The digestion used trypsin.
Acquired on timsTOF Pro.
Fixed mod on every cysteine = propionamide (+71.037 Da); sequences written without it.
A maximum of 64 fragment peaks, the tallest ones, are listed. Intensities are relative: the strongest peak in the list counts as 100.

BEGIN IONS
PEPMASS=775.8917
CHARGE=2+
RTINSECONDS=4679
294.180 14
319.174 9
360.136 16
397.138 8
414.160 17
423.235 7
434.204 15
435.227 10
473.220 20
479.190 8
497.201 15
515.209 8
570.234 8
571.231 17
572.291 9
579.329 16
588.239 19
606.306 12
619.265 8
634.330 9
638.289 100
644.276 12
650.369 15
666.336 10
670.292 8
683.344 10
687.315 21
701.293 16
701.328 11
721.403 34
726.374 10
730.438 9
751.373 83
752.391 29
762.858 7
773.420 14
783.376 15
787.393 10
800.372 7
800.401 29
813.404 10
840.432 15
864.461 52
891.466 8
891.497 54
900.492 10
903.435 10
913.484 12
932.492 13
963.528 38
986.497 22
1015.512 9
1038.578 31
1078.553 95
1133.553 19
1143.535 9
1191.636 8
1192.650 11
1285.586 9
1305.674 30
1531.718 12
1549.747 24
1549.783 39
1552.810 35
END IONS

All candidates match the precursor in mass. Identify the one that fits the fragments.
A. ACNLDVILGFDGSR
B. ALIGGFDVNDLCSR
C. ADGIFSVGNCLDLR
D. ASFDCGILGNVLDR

A
The number of matched b and y ions is 15 for A, 1 for B, 0 for C and 0 for D.

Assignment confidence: confident
Marked peaks:
319.174: y3
360.136: b3
434.204: y4
473.220: b4
570.234: b5-H2O
588.239: b5
638.289: y6
670.292: b6-NH3
687.315: b6
751.373: y7
783.376: b7-NH3
800.401: b7
864.461: y8
913.484: b8
963.528: y9
1078.553: y10
1191.636: y11
1192.650: y11 iso1
1305.674: y12